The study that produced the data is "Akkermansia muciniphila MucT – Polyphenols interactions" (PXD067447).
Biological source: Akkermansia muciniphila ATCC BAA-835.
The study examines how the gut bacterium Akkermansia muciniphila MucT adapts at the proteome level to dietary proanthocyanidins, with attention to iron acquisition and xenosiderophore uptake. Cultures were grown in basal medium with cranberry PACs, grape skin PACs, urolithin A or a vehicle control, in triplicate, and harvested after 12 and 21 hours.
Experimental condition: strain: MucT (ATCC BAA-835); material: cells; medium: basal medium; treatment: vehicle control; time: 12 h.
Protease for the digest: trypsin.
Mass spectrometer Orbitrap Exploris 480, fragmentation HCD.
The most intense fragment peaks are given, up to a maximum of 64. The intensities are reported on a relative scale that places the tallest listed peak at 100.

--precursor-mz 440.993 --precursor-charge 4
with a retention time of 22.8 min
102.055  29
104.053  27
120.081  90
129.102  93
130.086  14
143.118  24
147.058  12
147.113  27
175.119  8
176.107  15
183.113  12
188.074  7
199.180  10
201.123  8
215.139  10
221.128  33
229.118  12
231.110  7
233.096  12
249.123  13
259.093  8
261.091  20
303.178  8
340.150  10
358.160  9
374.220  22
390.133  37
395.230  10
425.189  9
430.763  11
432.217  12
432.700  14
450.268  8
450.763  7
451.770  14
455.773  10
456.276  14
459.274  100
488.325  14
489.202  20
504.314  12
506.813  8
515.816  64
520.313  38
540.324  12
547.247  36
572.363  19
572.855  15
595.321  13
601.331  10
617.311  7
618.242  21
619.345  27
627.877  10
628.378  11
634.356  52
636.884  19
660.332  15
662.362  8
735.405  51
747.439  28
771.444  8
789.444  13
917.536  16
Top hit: unassigned
Measured neutral mass: 1759.943 Da